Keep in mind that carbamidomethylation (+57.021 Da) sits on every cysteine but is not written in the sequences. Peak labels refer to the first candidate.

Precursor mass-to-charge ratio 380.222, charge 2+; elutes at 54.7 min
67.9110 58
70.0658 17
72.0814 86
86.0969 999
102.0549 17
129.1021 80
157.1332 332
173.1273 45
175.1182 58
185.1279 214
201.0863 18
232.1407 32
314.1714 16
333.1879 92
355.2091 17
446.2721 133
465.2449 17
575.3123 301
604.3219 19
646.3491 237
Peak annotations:
- y1, 175.12
- y2, 232.14
- y3, 333.19
- y4, 446.27
- y5, 575.31
- y6, 646.35
- b2, 185.13
- b3, 314.17
- a2, 157.13
- int. AE, 201.09
- L/I immonium, 86.10
- E immonium, 102.05
Possible sequences: {"LAELTGR": "95%"}
Calculated monoisotopic mass: 758.4287 Da | Explained intensity: 88% | Backbone bonds with an ion: 6 of 6 | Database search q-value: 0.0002 | Observed mass: 758.429 Da

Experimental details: The biological source of the sample is Pseudomonas putida KT2440. Sample details: strain: PaW85 (KT2440 isogenic); material: whole cells; genotype: truA deletion; medium: M9 glucose + casamino acids; time: mid-log phase. Proteolytic enzyme: trypsin. MS instrument: LTQ Orbitrap XL.